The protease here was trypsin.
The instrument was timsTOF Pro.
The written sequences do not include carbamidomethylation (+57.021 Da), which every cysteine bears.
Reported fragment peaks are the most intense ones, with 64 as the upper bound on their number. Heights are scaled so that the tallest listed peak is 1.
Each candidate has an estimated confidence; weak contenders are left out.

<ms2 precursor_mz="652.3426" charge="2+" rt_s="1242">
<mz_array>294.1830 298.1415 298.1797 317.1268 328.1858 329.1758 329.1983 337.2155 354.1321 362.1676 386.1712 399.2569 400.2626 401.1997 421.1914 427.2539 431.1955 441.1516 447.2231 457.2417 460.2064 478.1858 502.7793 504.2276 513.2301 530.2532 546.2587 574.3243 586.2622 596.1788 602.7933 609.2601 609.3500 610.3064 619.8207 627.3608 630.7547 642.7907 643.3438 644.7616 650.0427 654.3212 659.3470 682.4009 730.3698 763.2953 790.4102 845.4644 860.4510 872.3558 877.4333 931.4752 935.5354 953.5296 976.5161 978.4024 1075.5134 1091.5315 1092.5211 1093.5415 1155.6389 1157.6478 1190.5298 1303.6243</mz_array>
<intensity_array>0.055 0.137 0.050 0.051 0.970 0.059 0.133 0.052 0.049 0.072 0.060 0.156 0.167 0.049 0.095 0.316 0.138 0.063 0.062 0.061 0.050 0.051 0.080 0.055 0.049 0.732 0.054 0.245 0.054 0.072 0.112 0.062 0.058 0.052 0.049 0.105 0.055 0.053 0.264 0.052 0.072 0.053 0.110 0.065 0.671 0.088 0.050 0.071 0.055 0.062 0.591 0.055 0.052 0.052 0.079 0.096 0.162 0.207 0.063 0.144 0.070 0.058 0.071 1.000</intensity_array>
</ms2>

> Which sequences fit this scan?
VIDVFSIPERE
Chance of being right: 90%

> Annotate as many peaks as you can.
530.2532 is y4+, 643.3438 is y5+, 730.3698 is y6+, 877.4333 is y7+, 976.5161 is y8+, 1091.5315 is y9+, 328.1858 is b3+, 427.2539 is b4+, 574.3243 is b5+, 513.2301 is y4-NH3+, 399.2569 is a4+, 362.1676 is DVF internal